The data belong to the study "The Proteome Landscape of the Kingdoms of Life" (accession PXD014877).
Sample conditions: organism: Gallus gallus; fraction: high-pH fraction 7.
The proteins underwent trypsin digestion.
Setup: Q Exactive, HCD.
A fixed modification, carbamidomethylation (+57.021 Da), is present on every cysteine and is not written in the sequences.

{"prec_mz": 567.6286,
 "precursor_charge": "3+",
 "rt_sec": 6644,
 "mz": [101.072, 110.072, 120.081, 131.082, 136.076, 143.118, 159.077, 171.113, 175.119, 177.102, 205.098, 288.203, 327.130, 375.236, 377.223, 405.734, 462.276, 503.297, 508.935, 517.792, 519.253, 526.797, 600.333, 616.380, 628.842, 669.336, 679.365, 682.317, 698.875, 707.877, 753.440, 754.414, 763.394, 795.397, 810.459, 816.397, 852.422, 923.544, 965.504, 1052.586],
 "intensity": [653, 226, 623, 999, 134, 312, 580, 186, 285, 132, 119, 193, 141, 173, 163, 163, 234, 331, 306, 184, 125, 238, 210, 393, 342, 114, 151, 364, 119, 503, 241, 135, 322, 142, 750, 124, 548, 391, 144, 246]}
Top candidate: SAQGTGFELGHLQSIR
Confidence: near certain
Modifications: none
Theoretical neutral mass: 1699.8642 Da
Order taken from the database: S1-A2
Peak labels: 175.119 is y1, 288.203 is y2, 375.236 is y3, 503.297 is y4, 616.380 is y5, 753.440 is y6, 377.223 is y6²⁺, 810.459 is y7, 405.734 is y7²⁺, 923.544 is y8, 462.276 is y8²⁺, 1052.586 is y9, 526.797 is y9²⁺, 600.333 is y10²⁺, 628.842 is y11²⁺, 679.365 is y12²⁺, 707.877 is y13²⁺, 159.077 is b2, 517.792 is y9-H2O²⁺, 698.875 is y13-H2O²⁺, 763.394 is y14-NH3²⁺, 327.130 is b4-NH3, 131.082 is a2, 143.118 is int. LG-CO, 171.113 is int. LG, 177.102 is int. GF-CO, 205.098 is int. GF, 101.072 is imm Q, 110.072 is imm H, 120.081 is imm F